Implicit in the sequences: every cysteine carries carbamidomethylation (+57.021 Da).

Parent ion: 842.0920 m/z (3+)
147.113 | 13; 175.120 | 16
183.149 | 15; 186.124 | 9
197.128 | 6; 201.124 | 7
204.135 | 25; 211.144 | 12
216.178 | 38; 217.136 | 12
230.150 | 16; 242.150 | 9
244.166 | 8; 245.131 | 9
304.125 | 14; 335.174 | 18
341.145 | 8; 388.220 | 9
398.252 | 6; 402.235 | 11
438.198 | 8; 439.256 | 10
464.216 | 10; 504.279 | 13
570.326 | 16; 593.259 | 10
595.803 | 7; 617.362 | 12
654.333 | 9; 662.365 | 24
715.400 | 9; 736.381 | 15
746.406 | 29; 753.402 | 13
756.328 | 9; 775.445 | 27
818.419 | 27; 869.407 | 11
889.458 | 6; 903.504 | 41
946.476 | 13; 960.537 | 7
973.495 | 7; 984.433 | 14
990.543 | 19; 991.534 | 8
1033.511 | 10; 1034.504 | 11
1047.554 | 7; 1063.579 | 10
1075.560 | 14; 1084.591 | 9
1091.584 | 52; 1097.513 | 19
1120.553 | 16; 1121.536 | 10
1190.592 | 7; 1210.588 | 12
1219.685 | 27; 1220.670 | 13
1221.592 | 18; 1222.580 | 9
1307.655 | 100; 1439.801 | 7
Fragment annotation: 147.11 is y1 +K | 244.17 is y2 +P | 388.22 is y4 +SG | 818.42 is y7 +PFW | 889.46 is y8 +A | 946.48 is y9 +G | 1033.51 is y10 +S | 1120.55 is y11 +S | 1221.59 is y12 +T | 242.15 is b2 +QL | 753.40 is b6 | 1190.59 is b10 | 595.80 is b10^2 | 736.38 is b6-NH3
Best hit: QLLHNFPPDQLTSSGAPFWSGPK (prob. 99%)
PTMs: none; Bonds covered: 12 of 22; Observed mass: 2523.254 Da; Order taken from the database: Q1-L2, L3-F6, P7-Q10, P17-W19, S20-G21
Likely interfering peptide: RIQTYLQSTKPIIDLYEEMGK (3+), giving 204.14 is y2 | 335.17 is y3 | 398.25 is b3 | 464.22 is y4 | 593.26 is y5 | 662.37 is b5 | 756.33 is y6 | 775.45 is b6 | 869.41 is y7 | 903.50 is b7 | 984.43 is y8 | 990.54 is b8 | 1091.58 is b9 | 1097.51 is y9 | 1219.69 is b10 | 1307.66 is y11

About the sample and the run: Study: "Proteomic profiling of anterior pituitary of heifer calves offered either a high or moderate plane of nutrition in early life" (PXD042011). This one is from Bos taurus. Sample details: material: anterior pituitary; time: 21 weeks of age. Protease for the digest: trypsin. Instrument: Q Exactive HF (fragmentation by HCD).